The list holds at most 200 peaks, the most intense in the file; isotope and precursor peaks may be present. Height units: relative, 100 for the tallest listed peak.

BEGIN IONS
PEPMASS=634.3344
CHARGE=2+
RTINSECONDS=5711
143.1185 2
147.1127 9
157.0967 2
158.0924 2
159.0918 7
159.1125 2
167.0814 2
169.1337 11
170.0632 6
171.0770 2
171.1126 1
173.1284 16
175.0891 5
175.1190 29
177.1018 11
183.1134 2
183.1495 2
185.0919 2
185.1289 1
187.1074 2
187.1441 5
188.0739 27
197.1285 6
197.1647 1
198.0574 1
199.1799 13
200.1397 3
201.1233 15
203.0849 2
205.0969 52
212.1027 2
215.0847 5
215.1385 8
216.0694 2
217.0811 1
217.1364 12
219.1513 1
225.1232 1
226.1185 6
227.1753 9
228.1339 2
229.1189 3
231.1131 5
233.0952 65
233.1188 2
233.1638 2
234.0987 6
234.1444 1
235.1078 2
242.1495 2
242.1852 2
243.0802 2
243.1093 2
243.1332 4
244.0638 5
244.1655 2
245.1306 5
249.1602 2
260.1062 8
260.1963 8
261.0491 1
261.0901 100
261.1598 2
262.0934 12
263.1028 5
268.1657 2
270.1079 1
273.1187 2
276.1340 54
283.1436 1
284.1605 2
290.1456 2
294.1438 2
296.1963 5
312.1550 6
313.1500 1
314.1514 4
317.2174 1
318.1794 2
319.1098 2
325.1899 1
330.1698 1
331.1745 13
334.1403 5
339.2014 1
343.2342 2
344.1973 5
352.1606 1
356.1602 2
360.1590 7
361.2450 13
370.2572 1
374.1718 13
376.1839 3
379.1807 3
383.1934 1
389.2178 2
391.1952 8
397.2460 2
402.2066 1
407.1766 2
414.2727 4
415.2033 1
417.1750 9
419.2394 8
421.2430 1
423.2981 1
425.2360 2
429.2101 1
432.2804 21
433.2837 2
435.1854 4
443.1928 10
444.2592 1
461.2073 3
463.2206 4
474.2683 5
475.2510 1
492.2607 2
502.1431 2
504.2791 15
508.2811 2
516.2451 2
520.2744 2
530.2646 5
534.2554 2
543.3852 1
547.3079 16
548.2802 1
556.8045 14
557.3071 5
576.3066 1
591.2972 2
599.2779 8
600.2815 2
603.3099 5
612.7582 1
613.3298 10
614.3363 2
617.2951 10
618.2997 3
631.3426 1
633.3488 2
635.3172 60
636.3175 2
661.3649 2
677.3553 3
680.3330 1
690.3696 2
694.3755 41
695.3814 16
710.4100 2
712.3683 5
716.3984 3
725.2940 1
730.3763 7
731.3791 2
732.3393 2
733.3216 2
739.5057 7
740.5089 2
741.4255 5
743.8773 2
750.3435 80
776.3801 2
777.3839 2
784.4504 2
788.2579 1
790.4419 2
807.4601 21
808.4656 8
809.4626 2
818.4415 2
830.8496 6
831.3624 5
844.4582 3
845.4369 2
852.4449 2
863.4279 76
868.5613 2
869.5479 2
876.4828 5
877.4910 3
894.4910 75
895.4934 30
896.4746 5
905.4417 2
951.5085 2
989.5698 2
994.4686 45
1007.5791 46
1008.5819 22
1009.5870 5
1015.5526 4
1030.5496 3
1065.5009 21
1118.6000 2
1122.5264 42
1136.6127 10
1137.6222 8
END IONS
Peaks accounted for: b2 = 261.0901, y8 = 894.4910, a2 = 233.0952, y9 = 1007.5791, y6 = 694.3755, y8 isotope = 895.4934, y9 isotope = 1008.5819, y4 = 432.2804, y7 = 807.4601, y6 isotope = 695.3814, y5 = 547.3079, b3 = 374.1718, y3 = 361.2450, b2 isotope = 262.0934, y10 = 1136.6127, b4-H2O = 443.1928, y1 = 147.1127, y10 isotope = 1137.6222, y2 = 260.1963, y7 isotope = 808.4656, a2 isotope = 234.0987, int. FDA = 334.1403, y9 2nd isotope = 1009.5870, y8-H2O = 876.4828, int. FDAT = 435.1854, int. SIFD = 463.2206, y4-H2O = 414.2727, y6-NH3 = 677.3553, y8-H2O isotope = 877.4910, b4 = 461.2073, int. IFD = 376.1839, y10-H2O = 1118.6000, y3-H2O = 343.2342, b3-H2O = 356.1602, y2-H2O = 242.1852, y4 isotope = 433.2837, y9-H2O = 989.5698, y7 2nd isotope = 809.4626, b2-H2O = 243.0802
Leading candidate: MEISIFDATLK
Assignment confidence: 0.99
Not ruled out: none
Chemical formula: C57H94N12O18S
Intensity explained: 37%
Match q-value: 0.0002
Protein: Vacuolar protein sorting 13 homolog B (Vps13b, A0A8I5Y7Q0)
Residues: 1958-1968
Taxon: Rattus norvegicus
Precursor neutral mass: 1266.654 Da
Order not fixed by the main ion series: none
Probably co-isolated: FGAMLDMLTDR, charge 2, m/z 635.30; its peaks: y1 = 175.1190, b2 = 205.0969, b3 = 276.1340, y2 = 290.1456, y3 = 391.1952, b4 = 407.1766, y4 = 504.2791, y5 = 635.3172, y6 = 750.3435, y7 = 863.4279, y8 = 994.4686, y9 = 1065.5009, y10 = 1122.5264

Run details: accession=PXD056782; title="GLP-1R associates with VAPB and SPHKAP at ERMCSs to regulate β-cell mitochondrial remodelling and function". Sample organism: Rattus norvegicus. The study asks how the activated GLP-1 receptor in pancreatic beta cells links to mitochondrial remodelling. Anti-FLAG co-immunoprecipitates from rat INS-1 832/3 cells stably expressing SNAP/FLAG-tagged human GLP-1R were analysed by label-free LC-MS/MS to define receptor interactors under vehicle versus brief agonist stimulation. Experimental condition: material: beta cell line (insulinoma cells); extract: anti-FLAG co-immunoprecipitate, on-bead tryptic digest. Proteins were proteolysed with trypsin. The instrument in this experiment was Q Exactive; ions were fragmented by HCD.